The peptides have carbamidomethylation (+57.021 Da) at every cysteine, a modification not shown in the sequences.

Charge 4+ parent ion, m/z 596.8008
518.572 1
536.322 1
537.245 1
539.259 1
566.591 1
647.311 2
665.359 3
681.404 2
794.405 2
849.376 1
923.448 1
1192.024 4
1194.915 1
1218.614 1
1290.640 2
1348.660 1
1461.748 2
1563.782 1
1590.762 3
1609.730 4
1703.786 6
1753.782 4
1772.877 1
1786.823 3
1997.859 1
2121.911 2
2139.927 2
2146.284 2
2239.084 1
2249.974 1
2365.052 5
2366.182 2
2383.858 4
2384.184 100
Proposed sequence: HK[hydroxyisobutyryl]ALEEEIENHATDVHQAVK [toss-up, 40%]
Matched peaks: 681.40 y(6) | 1348.66 y(12) | 1461.75 y(13) | 536.32 b(4) | 665.36 b(5) | 794.41 b(6) | 923.45 b(7) | 1703.79 b(14) | 647.31 b(16) 3+ | 2384.18 parent

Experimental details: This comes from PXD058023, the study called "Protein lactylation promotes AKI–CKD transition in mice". Sample: Mus musculus. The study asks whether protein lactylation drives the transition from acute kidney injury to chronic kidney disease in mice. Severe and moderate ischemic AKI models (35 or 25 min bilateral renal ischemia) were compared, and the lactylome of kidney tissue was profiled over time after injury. Sample details: material: kidney. Enzyme used for proteolysis: trypsin. Recorded on timsTOF Pro. Where isotope peaks gave a fragment's charge, it was converted to its singly charged m/z.